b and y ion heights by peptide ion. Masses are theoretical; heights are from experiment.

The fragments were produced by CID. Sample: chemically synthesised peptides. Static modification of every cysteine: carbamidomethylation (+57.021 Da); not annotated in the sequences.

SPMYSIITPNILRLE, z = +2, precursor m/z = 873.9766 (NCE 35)
316.133 20 b3
417.246 70 y3
479.196 100 b4
530.330 130 y4
566.228 50 b5
643.414 60 y5
679.312 180 b6
716.414 20 y12++
743.908 220 b13++
757.457 40 y6
781.934 20 y13++
792.396 260 b7
800.450 220 b14++
830.461 40 y14++
854.509 839 y7
893.444 110 b8
955.557 999 y8
1068.641 809 y9
1181.725 180 y10
1217.623 60 b11
1268.757 290 y11
1330.708 50 b12
1431.821 70 y12
1486.809 20 b13
1562.861 20 y13

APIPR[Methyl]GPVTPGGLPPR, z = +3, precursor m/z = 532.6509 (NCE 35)
169.097 20 b2
175.119 10 y1
185.116 10 y3++
270.169 10 y5++
272.172 20 y2
282.181 30 b3
298.679 10 y6++
303.690 20 b6++
347.206 999 y7++
352.216 20 b7++
369.224 180 y3
397.730 100 y8++
401.750 40 b8++
452.274 180 b9++
482.309 40 y4
495.790 60 y10++
500.801 50 b10++
524.301 250 y11++
539.330 50 y5
549.351 20 b5
557.822 30 b12++
596.352 130 y6
606.372 10 b6
609.359 30 y12++
614.364 120 b13++
657.886 310 y13++
662.890 20 b14++
693.404 240 y7
703.425 50 b7
714.428 90 y14++
794.452 10 y8
802.493 60 b8
893.520 10 y9
903.541 370 b9

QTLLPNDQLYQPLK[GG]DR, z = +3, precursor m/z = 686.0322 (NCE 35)
230.114 10 b2
290.146 20 y2
343.198 20 b3
371.714 160 y5++
435.743 30 y6++
456.282 50 b4
517.275 70 y7++
532.284 40 y3
573.817 20 y8++
637.846 40 y9++
645.368 30 y4
742.421 410 y5
752.381 10 y11++
782.404 10 b7
800.908 999 y12++
857.450 110 y13++
870.479 100 y6
910.463 20 b8
913.992 50 y14++
941.489 20 b15++
964.515 20 y15++
1023.547 30 b9
1033.542 60 y7

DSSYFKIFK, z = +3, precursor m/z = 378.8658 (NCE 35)
147.113 30 y1
203.066 150 b2
204.136 20 y3++
268.184 80 y4++
294.181 40 y2
341.718 130 y5++
364.666 30 b6++
407.265 70 y3
423.250 290 y6++
466.766 999 y7++
494.742 20 b8++
510.282 180 y8++
682.429 20 y5

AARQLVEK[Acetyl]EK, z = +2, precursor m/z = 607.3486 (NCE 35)
276.155 130 y2
299.183 160 b3
384.722 30 b7++
394.232 10 y6++
427.241 70 b4
446.261 629 y3
469.775 130 b8++
534.296 30 b9++
536.311 110 y8++
540.325 230 b5
571.830 30 y9++
575.304 599 y4
639.394 819 b6
674.372 240 y5
768.436 999 b7
787.456 200 y6
915.515 200 y7
938.542 619 b8
1067.584 899 b9